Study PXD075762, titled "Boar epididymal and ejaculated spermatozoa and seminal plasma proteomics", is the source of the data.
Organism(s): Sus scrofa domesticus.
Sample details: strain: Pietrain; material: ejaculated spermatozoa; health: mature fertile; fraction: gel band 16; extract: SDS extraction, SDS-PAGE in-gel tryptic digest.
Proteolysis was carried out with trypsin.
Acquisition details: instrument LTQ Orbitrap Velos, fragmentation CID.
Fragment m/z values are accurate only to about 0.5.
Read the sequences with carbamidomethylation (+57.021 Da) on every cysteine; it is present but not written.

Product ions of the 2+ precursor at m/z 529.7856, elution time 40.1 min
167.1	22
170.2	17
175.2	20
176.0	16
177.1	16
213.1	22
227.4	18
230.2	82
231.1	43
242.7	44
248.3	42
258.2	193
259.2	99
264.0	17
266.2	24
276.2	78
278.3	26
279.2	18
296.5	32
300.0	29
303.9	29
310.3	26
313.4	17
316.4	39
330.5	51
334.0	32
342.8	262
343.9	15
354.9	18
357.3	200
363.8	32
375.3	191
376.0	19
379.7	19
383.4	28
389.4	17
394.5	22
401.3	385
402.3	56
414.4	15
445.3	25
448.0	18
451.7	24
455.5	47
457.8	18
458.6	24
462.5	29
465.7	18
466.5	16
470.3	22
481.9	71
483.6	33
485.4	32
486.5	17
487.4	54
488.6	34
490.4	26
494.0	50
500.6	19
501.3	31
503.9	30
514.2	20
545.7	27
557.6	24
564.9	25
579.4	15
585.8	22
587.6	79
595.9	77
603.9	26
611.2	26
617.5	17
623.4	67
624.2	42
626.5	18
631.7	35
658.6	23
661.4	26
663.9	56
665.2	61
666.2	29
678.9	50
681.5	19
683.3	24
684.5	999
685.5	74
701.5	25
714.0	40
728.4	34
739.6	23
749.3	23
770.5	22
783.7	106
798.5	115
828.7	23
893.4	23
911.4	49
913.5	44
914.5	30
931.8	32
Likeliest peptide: QFVPSVPER [99%]
Modified residues: none; Calculated mass: 1057.5556 Da; Error: +0.9 ppm; Matched intensity: 48%; From protein: Hedgehog protein (DHH, A0A4X1WCP1); Location: 47-55; Taxon: Sus scrofa
Fragment matches:
175.2  y1
248.3  a2
258.2  b2-H2O
276.2  b2
342.8  y6(2+)
357.3  b3-H2O
375.3  b3
401.3  y3
402.3  y3 13C
658.6  b6
684.5  y6
685.5  y6 13C
783.7  y7